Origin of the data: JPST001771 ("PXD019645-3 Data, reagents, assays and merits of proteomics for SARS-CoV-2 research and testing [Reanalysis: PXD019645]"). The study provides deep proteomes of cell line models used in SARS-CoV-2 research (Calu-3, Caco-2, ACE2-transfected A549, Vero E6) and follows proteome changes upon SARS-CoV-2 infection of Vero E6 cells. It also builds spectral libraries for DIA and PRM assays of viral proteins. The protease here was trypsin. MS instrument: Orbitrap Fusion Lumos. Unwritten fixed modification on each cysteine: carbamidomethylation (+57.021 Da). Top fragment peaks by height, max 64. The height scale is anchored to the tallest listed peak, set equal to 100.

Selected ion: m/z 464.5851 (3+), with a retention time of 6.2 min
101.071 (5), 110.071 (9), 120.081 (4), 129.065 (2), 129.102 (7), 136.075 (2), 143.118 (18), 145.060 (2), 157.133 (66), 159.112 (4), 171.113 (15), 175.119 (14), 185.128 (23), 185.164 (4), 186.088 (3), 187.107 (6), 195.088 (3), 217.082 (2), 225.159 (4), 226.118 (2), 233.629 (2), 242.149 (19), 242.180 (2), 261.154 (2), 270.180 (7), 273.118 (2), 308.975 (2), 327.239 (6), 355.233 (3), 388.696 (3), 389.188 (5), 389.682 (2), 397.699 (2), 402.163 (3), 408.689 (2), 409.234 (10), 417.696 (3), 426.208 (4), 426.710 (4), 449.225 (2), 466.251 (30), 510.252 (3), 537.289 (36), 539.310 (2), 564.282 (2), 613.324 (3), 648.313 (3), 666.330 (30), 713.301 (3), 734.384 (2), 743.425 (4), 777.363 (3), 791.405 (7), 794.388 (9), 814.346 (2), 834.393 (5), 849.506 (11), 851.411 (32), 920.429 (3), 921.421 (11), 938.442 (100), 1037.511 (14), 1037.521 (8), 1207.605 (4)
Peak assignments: 175.119 (y1 +R), 409.234 (y3 +PH), 466.251 (y4 +G), 233.629 (y4++), 537.289 (y5 +A), 666.330 (y6 +E), 794.388 (y7 +Q), 397.699 (y7++), 851.411 (y8 +G), 426.208 (y8++), 938.442 (y9 +S), 1037.511 (y10 +V), 1207.605 (y12 +GL), 185.128 (b2 +AL), 242.149 (b3 +G), 355.233 (b4 +L), 449.225 (y4-NH3), 777.363 (y7-NH3), 388.696 (y7-H2O++), 389.188 (y7-NH3++), 417.696 (y8-NH3++), 920.429 (y9-H2O), 921.421 (y9-NH3), 510.252 (y10-H2O++), 157.133 (a2), 327.239 (a4), 129.065 (int(AG)), 143.118 (int(LG-CO)), 145.060 (int(SG)), 159.112 (int(VS-CO)), 171.113 (int(LG)), 186.088 (int(GQ)), 187.107 (int(VS)), 226.118 (int(AGP)), 270.180 (int(GLV)), 273.118 (int(SGQ)), 402.163 (int(SGQE)), 101.071 (Q immonium), 110.071 (H immonium)
Leading candidate: ALGLVSGQEAGPHR (0.99)
Matched intensity: 85% | Measured neutral mass: 1390.733 Da | Residues the ladder does not order: A1-L2, P12-H13